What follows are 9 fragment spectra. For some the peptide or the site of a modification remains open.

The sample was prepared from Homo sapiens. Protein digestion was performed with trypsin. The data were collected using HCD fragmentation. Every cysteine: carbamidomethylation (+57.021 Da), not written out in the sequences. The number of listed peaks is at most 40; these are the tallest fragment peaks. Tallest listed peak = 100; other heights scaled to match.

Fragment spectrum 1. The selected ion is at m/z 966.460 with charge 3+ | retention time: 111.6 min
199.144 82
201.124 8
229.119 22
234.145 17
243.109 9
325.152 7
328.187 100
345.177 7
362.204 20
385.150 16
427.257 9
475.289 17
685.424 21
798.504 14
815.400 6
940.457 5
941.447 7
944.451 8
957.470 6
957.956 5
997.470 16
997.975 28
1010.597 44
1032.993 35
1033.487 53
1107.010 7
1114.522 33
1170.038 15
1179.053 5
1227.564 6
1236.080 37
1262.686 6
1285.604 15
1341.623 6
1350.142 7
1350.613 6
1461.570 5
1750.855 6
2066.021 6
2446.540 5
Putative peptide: VVEVNQ(deam)YANECAEENHPDLPLIQSK (prob. 70%); VVEVN(deam)QYANECAEENHPDLPLIQSK (prob. 25%)
The peaks do not settle the modification site.
Ion assignments, taking the likeliest candidate:
m/z 234.145: y2+
m/z 362.204: y3+
m/z 475.289: y4+
m/z 685.424: y6+
m/z 798.504: y7+
m/z 1010.597: y9+
m/z 1750.855: y15+
m/z 940.457: y16++
m/z 997.470: y17++
m/z 1032.993: y18++
m/z 1114.522: y19++
m/z 1179.053: y20++
m/z 1236.080: y21++
m/z 1285.604: y22++
m/z 1350.142: y23++
m/z 199.144: b2+
m/z 328.187: b3+
m/z 427.257: b4+
m/z 345.177: y3-NH3+
m/z 1170.038: y20-H2O++
m/z 1227.564: y21-NH3++
m/z 1341.623: y23-NH3++
m/z 815.400: b7-H2O+
m/z 201.124: int. VE-CO
m/z 229.119: int. VE
m/z 997.975: y17++ M+1
m/z 1033.487: y18++ M+1

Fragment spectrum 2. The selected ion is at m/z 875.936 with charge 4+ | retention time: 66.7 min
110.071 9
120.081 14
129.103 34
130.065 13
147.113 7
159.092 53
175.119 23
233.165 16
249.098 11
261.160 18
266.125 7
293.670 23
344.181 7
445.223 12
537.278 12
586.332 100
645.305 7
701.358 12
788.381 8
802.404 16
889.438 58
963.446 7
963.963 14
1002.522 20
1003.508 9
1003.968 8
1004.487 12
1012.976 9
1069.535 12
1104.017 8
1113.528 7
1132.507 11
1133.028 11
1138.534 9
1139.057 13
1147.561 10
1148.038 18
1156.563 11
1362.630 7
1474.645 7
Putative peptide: SSTFLSHSISNQANVHQSVISSWLSTDPAKDR via the M+1 peak (prob. 90%)
Share of listed intensity explained: 65%
Ion assignments:
m/z 175.119: y1+
m/z 586.332: y5+
m/z 293.670: y5++
m/z 701.358: y6+
m/z 802.404: y7+
m/z 889.438: y8+
m/z 445.223: y8++
m/z 1002.522: y9+
m/z 645.305: b12++
m/z 1069.535: b20++
m/z 1156.563: b22++
m/z 1004.487: b28+++
m/z 1147.561: b22-H2O++
m/z 233.165: int. FL-CO
m/z 261.160: int. FL
m/z 266.125: int. HQ
m/z 110.071: imm. H
m/z 120.081: imm. F
m/z 159.092: imm. W

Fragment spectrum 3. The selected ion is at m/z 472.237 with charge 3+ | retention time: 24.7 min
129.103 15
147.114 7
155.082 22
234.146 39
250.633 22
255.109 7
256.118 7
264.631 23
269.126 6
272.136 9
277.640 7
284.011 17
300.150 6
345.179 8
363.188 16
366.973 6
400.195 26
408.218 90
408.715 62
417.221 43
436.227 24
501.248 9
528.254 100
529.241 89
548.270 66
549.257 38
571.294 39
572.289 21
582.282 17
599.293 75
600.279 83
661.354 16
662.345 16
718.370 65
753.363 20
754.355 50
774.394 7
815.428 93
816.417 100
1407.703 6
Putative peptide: DRQQ(deam)APGLGQESK (prob. 70%); DRQQAPGLGQ(deam)ESK (prob. 20%); DRQ(deam)QAPGLGQESK (prob. 5%)
The peaks do not settle the modification site.
Ion assignments, taking the likeliest candidate:
m/z 147.114: y1+
m/z 234.146: y2+
m/z 363.188: y3+
m/z 548.270: y5+
m/z 661.354: y6+
m/z 718.370: y7+
m/z 815.428: y8+
m/z 408.218: y8++
m/z 572.289: y11++
m/z 272.136: b2+
m/z 400.195: b3+
m/z 529.241: b4+
m/z 600.279: b5+
m/z 754.355: b7+
m/z 129.103: y1-H2O+
m/z 345.179: y3-H2O+
m/z 255.109: b2-NH3+
m/z 256.118: b4-H2O++
m/z 582.282: b11-H2O++
m/z 155.082: int. PG

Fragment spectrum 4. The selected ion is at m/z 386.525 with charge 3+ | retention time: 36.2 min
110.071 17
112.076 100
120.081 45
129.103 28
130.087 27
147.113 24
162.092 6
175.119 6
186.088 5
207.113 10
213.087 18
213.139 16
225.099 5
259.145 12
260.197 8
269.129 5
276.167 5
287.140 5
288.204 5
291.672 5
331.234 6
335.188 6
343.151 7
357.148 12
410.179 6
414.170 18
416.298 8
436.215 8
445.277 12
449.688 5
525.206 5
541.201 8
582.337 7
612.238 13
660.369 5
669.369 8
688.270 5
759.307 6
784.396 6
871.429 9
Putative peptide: (carb)-PFSNSHNALK (prob. 90%)
Share of listed intensity explained: 39%
Ion assignments:
m/z 147.113: y1+
m/z 260.197: y2+
m/z 331.234: y3+
m/z 445.277: y4+
m/z 582.337: y5+
m/z 291.672: y5++
m/z 669.369: y6+
m/z 335.188: y6++
m/z 129.103: y1-H2O+
m/z 130.087: y1-NH3+
m/z 410.179: int. SHNA
m/z 110.071: imm. H
m/z 120.081: imm. F

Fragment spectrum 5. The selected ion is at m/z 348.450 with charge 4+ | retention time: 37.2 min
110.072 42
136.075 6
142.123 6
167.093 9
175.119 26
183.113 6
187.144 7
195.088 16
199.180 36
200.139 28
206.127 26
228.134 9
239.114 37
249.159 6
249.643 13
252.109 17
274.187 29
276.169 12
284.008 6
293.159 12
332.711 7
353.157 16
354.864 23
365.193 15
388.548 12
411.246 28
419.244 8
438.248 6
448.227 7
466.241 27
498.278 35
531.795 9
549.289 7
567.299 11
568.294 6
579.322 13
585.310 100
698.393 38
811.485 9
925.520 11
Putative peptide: LLTHN(deam)LLSSHVR (prob. 65%); LLTHNLLSSHVR via the M+1 peak (prob. 30%)
A deamidated peptide is hard to tell from a heavier isotope of the unmodified one.
Ion assignments, taking the likeliest candidate:
m/z 175.119: y1+
m/z 274.187: y2+
m/z 411.246: y3+
m/z 206.127: y3++
m/z 498.278: y4+
m/z 249.643: y4++
m/z 585.310: y5+
m/z 293.159: y5++
m/z 698.393: y6+
m/z 811.485: y7+
m/z 567.299: y5-H2O+
m/z 438.248: b8-H2O++
m/z 199.180: a2+
m/z 239.114: int. TH
m/z 110.072: imm. H

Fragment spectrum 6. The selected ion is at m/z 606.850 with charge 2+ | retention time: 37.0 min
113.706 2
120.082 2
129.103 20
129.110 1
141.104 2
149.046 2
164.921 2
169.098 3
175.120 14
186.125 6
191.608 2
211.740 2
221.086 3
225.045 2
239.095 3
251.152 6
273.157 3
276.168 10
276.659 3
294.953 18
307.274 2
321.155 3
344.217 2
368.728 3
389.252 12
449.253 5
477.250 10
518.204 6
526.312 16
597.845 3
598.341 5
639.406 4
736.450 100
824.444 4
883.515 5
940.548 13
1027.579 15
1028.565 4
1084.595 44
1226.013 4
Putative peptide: KGSGFPIHLTR (prob. 99%)
Share of listed intensity explained: 76%
Ion assignments:
m/z 175.120: y1+
m/z 276.168: y2+
m/z 389.252: y3+
m/z 526.312: y4+
m/z 736.450: y6+
m/z 368.728: y6++
m/z 883.515: y7+
m/z 940.548: y8+
m/z 1027.579: y9+
m/z 1084.595: y10+
m/z 186.125: b2+
m/z 273.157: b3+
m/z 477.250: b5+
m/z 824.444: b8+
m/z 169.098: b2-NH3+
m/z 449.253: a5+
m/z 597.845: prec-H2O++
m/z 598.341: prec-NH3++
m/z 251.152: int. IH
m/z 120.082: imm. F

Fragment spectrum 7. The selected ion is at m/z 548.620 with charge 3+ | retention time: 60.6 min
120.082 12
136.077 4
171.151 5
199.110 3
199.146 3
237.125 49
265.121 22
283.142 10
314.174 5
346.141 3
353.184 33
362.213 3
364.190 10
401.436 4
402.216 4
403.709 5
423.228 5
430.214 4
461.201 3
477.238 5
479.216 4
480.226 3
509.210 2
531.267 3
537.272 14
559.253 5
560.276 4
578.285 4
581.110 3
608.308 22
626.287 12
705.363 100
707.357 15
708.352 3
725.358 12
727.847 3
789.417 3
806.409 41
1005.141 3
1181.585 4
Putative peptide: TYVVDFITPANFEK (prob. 99%)
Share of listed intensity explained: 85%
Ion assignments:
m/z 423.228: y3+
m/z 537.272: y4+
m/z 608.308: y5+
m/z 705.363: y6+
m/z 353.184: y6++
m/z 806.409: y7+
m/z 403.709: y7++
m/z 1181.585: y10+
m/z 265.121: b2+
m/z 364.190: b3+
m/z 578.285: b5+
m/z 725.358: b6+
m/z 560.276: b5-H2O+
m/z 237.125: a2+
m/z 171.151: int. VV-CO
m/z 199.110: int. TP
m/z 199.146: int. VV
m/z 283.142: int. PAN
m/z 314.174: int. VVD
m/z 362.213: int. YVV
m/z 430.214: int. PANF
m/z 477.238: int. YVVD
m/z 559.253: int. PANFE
m/z 120.082: imm. F
m/z 136.077: imm. Y

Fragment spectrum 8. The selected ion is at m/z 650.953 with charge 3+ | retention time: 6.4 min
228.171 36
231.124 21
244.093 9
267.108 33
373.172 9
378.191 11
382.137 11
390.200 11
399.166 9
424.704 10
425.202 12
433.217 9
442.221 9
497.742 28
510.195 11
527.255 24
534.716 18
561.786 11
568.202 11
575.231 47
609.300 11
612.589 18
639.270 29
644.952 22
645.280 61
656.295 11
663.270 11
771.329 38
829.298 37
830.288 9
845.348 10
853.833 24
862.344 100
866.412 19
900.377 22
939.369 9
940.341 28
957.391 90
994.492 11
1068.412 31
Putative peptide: VKHEDQ(deam)QQGEDEHQDK (prob. 50%); VKHEDQQ(deam)QGEDEHQDK (prob. 35%); VKHEDQQQ(deam)GEDEHQDK (prob. 10%)
The peaks do not settle the modification site.
Ion assignments, taking the likeliest candidate:
m/z 390.200: y3+
m/z 527.255: y4+
m/z 656.295: y5+
m/z 771.329: y6+
m/z 900.377: y7+
m/z 957.391: y8+
m/z 862.344: y14++
m/z 575.231: y14+++
m/z 228.171: b2+
m/z 609.300: b5+
m/z 866.412: b7+
m/z 497.742: b8++
m/z 845.348: b14++
m/z 373.172: y3-NH3+
m/z 639.270: y5-NH3+
m/z 939.369: y8-H2O+
m/z 1068.412: y9-NH3+
m/z 534.716: y9-NH3++
m/z 663.270: y11-NH3++
m/z 853.833: y14-NH3++
m/z 424.704: b7-H2O++
m/z 644.952: prec-H2O+++
m/z 645.280: prec-NH3+++
m/z 244.093: int. QD
m/z 267.108: int. HE
m/z 382.137: int. HED
m/z 510.195: int. DEHQ

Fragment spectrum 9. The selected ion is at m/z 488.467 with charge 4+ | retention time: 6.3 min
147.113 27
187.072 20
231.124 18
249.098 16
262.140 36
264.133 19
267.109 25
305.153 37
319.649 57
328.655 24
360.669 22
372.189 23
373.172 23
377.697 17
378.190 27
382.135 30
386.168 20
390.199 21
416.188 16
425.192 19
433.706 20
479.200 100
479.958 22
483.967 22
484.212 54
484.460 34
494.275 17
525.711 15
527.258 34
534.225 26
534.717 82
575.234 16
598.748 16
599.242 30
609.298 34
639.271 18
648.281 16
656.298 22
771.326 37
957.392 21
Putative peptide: VKHEDQQ(deam)QGEDEHQDK (prob. 50%); VKHEDQ(deam)QQGEDEHQDK (prob. 40%); VKHEDQQQ(deam)GEDEHQDK (prob. 10%)
The peaks do not settle the modification site.
Ion assignments, taking the likeliest candidate:
m/z 147.113: y1+
m/z 262.140: y2+
m/z 390.199: y3+
m/z 527.258: y4+
m/z 264.133: y4++
m/z 656.298: y5+
m/z 328.655: y5++
m/z 771.326: y6+
m/z 386.168: y6++
m/z 957.392: y8+
m/z 479.200: y8++
m/z 575.234: y14+++
m/z 494.275: b4+
m/z 609.298: b5+
m/z 305.153: b5++
m/z 433.706: b7++
m/z 648.281: b11++
m/z 372.189: y3-H2O+
m/z 373.172: y3-NH3+
m/z 639.271: y5-NH3+
m/z 319.649: y5-H2O++
m/z 534.225: y9-H2O++
m/z 534.717: y9-NH3++
m/z 598.748: y10-H2O++
m/z 599.242: y10-NH3++
m/z 360.669: b6-NH3++
m/z 425.192: b7-NH3++
m/z 483.967: prec-H2O++++
m/z 484.212: prec-NH3++++
m/z 187.072: int. GE
m/z 249.098: int. HE-H2O
m/z 267.109: int. HE
m/z 382.135: int. HED
m/z 484.460: prec-NH3++++ M+1